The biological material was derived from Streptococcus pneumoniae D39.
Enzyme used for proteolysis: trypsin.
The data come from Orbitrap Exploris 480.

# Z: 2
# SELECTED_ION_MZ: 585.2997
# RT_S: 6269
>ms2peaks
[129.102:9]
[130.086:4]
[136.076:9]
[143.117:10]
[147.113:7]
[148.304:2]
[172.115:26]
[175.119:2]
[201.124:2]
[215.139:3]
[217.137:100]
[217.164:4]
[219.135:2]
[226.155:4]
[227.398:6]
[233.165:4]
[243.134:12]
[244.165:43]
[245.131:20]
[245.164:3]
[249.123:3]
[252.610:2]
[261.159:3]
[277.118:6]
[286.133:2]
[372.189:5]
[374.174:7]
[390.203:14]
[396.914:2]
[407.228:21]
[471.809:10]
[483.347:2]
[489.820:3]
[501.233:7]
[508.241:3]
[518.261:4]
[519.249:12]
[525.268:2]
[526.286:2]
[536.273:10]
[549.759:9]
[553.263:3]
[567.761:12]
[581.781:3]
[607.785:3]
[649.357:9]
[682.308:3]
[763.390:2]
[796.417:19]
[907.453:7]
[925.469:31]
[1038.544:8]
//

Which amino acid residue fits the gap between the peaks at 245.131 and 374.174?
It works out to 129.043, which fits glutamate (E) (residue mass 129.043).

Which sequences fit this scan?
1. MLEFIEYPK [confident]

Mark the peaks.
147.11 -> y1, 244.17 -> y2, 407.23 -> y3, 536.27 -> y4, 649.36 -> y5, 796.42 -> y6, 925.47 -> y7, 1038.54 -> y8, 245.13 -> b2, 374.17 -> b3, 129.10 -> y1-H2O, 130.09 -> y1-NH3, 226.16 -> y2-H2O, 390.20 -> y3-NH3, 518.26 -> y4-H2O, 519.25 -> y4-NH3, 907.45 -> y7-H2O, 217.14 -> a2, 215.14 -> int(LE-CO), 233.17 -> int(FI-CO), 243.13 -> int(LE), 249.12 -> int(EF-CO), 261.16 -> int(FI), 277.12 -> int(EF), 553.26 -> int(FIEY), 136.08 -> imm(Y)

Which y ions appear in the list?
y1, y2, y3, y4, y5, y6, y7 and y8.

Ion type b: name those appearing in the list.
b2 and b3.

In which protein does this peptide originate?
ArsC family protein (SPD_1291, A0A0H2ZMR7), residues 1 to 9.